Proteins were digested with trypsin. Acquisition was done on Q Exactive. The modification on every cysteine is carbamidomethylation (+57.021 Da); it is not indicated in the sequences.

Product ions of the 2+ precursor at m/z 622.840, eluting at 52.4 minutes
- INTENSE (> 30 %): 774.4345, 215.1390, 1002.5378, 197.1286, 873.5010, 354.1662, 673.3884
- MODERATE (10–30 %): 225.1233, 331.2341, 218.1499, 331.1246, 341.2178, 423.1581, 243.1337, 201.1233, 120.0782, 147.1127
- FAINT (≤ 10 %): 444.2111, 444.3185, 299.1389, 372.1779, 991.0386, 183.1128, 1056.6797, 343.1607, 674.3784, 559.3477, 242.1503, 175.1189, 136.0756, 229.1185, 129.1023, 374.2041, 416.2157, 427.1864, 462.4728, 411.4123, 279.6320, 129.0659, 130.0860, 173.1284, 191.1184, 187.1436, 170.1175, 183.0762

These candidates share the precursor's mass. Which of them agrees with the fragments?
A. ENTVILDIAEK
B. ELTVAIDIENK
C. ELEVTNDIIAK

ELEVTNDIIAK, candidate C.

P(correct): 0.99
Peak assignments: y1-H2O = 129.10; y1-NH3 = 130.09; y1 = 147.11; y2-NH3 = 201.12; a2 = 215.14; y2 = 218.15; b2-H2O = 225.12; internal EV = 229.12; b2 = 243.13; internal TND = 331.12; y3 = 331.23; internal NDI = 343.16; b3-H2O = 354.17; b3 = 372.18; internal EVTN = 444.21; y4 = 444.32; y5 = 559.35; y6 = 673.39; y7 = 774.43; y8 = 873.50; y9 = 1002.54